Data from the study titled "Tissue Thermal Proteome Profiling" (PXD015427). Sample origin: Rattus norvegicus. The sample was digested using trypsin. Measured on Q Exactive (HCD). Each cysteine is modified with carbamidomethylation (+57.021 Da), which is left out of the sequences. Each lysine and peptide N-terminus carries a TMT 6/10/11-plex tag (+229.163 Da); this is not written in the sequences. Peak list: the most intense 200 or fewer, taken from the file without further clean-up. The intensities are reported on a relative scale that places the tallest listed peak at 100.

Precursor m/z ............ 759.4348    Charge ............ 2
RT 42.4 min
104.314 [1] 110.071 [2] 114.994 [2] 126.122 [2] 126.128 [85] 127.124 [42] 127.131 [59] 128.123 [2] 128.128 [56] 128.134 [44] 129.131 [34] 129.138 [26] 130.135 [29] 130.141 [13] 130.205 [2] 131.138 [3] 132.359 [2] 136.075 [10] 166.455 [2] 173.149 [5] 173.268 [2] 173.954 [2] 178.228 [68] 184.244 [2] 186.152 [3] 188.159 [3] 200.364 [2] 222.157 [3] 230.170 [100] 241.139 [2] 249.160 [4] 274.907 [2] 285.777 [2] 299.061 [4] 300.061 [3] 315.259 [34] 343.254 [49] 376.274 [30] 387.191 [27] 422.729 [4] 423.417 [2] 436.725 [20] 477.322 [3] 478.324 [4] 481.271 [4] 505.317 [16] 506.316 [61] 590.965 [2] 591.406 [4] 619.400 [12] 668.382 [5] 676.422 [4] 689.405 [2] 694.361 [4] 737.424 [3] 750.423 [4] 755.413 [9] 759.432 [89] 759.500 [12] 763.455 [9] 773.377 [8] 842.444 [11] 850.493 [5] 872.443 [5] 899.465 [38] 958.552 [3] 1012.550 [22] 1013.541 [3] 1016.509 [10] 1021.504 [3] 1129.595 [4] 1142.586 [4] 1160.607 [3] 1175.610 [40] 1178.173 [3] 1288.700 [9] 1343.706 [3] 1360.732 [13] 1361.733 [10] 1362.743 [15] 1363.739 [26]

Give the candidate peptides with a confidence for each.
IYIGSSYEK, high

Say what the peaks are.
[(126.12, "tag reporter"), (126.13, "tag reporter"), (127.12, "tag reporter"), (127.13, "tag reporter"), (128.12, "tag reporter"), (128.13, "tag reporter"), (128.13, "tag reporter"), (129.13, "tag reporter"), (129.14, "tag reporter"), (130.14, "tag reporter"), (130.14, "tag reporter"), (131.14, "tag reporter"), (136.08, "immonium Y"), (230.17, "cleaved tag"), (315.26, "a1"), (343.25, "b1"), (376.27, "y1"), (478.32, "a2"), (505.32, "y2"), (506.32, "b2"), (591.41, "a3"), (619.40, "b3"), (668.38, "y3"), (676.42, "b4"), (750.42, "precursor-H2O++"), (755.41, "y4"), (759.43, "precursor++"), (763.46, "b5"), (842.44, "y5"), (850.49, "b6"), (899.47, "y6"), (1012.55, "y7"), (1013.54, "b7"), (1142.59, "b8"), (1175.61, "y8")]

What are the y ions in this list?
y1, y2, y3, y4, y5, y6, y7 and y8.

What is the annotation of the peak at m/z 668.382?
m/z 668.382 = y3; the last 3 residues (YEK), charge 1+.

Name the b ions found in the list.
b1, b2, b3, b4, b5, b6, b7 and b8.

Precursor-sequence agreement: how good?
Calculation gives m/z 759.4344, hence an error of +0.5 ppm.